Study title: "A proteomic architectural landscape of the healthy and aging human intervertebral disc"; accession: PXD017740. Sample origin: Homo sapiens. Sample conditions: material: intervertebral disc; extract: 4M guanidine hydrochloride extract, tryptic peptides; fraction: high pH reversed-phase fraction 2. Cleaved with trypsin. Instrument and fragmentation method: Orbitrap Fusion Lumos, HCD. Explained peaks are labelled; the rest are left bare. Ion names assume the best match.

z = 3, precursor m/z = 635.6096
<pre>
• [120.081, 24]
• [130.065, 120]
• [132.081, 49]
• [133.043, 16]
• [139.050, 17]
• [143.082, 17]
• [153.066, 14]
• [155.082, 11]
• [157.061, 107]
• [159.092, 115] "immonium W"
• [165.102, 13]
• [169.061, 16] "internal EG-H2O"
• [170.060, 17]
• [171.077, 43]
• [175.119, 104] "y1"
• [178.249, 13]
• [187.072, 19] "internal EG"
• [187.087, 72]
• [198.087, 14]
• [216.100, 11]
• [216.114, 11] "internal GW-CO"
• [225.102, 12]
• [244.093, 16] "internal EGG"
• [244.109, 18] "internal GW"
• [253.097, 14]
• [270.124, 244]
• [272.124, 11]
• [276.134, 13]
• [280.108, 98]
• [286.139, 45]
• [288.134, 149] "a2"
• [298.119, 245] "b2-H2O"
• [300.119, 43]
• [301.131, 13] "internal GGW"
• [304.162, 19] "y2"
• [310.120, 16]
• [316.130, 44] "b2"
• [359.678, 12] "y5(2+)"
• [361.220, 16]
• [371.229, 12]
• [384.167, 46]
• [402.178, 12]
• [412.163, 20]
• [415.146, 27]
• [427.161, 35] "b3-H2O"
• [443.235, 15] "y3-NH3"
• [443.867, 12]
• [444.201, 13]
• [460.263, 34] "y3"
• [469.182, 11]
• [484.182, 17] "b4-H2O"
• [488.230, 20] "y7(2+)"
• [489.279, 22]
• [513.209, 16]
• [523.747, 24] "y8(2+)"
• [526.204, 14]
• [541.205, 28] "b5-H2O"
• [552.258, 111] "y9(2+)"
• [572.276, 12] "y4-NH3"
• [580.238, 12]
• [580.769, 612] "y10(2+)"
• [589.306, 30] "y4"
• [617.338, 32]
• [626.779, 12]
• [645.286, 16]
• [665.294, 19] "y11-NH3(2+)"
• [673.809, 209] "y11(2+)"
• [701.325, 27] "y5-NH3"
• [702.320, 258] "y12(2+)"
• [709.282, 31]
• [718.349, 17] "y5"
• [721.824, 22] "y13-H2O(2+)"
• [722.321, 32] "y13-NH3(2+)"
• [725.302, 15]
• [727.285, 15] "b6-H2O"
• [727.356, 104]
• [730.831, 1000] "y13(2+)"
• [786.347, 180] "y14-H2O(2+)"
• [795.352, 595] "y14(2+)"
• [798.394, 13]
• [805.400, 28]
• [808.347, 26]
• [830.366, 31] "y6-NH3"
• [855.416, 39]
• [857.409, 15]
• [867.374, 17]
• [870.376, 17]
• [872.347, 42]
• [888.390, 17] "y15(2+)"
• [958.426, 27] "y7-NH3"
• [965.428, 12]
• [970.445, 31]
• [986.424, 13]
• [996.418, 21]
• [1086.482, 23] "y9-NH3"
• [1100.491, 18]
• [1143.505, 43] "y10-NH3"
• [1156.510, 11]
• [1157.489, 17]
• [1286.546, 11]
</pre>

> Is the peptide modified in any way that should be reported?
No modifications to list.

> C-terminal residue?
That is arginine (R).

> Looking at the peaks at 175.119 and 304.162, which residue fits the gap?
A difference of 129.043 is observed; it matches glutamate (E), residue mass 129.043.

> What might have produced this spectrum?
1) EWEGGWGGAQEEERER	very strong

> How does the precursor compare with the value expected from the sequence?
The expected m/z is 635.6101, making the error -0.8 ppm.

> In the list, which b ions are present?
b2.